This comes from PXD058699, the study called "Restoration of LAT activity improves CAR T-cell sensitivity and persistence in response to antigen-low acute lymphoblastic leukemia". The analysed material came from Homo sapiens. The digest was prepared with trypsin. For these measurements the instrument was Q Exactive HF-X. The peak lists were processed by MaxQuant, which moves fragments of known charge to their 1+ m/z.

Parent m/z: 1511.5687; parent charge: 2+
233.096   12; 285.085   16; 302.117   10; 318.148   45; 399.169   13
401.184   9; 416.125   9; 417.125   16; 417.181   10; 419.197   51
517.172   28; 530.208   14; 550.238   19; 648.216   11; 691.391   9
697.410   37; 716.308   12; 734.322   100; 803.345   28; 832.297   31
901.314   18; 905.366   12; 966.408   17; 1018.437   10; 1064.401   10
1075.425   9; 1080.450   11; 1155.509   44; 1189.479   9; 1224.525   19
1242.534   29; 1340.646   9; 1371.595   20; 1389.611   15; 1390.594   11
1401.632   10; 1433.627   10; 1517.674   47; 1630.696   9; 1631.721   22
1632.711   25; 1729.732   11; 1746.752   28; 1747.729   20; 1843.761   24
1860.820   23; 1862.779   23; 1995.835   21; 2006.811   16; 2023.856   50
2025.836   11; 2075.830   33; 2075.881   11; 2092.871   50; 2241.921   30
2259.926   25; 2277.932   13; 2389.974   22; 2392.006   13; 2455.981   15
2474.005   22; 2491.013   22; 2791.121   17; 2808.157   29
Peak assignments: y7-H3PO4 (734.322), y4-H3PO4 (419.197), b18 (2023.856), b19-H3PO4 (2092.871), b14 (1517.674), y3-H3PO4 (318.148), b11 (1155.509), y7 (832.297), b12 (1242.534), b16 (1746.752), y4 (517.172), b15+i (1632.711), b17-NH3 (1843.761), b15 (1631.721), b13-H2O (1371.595), b12-H2O (1224.525), y5-H3PO4 (550.238), y8-H3PO4 (901.314), y2 (285.085), b4 (417.125), b18-NH3 (2006.811), b13 (1389.611), b5 (530.208), int(MT) (233.096), b9 (905.366), y5 (648.216), b16-NH3 (1729.732), int(PSMT) (417.181), b10 (1018.437), y9-H3PO4 (1064.401), y3 (416.125)
What it could be: {"DDGELGGNFLHSFQNDNYS(ph)PSMTMS(ph)V": "confident, 98%"}
Elemental formula: C121H178N32O51P2S2
Theoretical neutral mass: 3021.1235 Da
Precursor error: -0.2 ppm
Share of listed intensity explained: 59%
Cleavages seen: 16 of 25
Source protein: Single-stranded DNA-binding protein 3 (SSBP3, Q9BWW4)
Observed mass: 3021.123 Da
Order not shown by the fragments: D1-E4, G6-F9, N17-Y18, P20-S21, S25-V26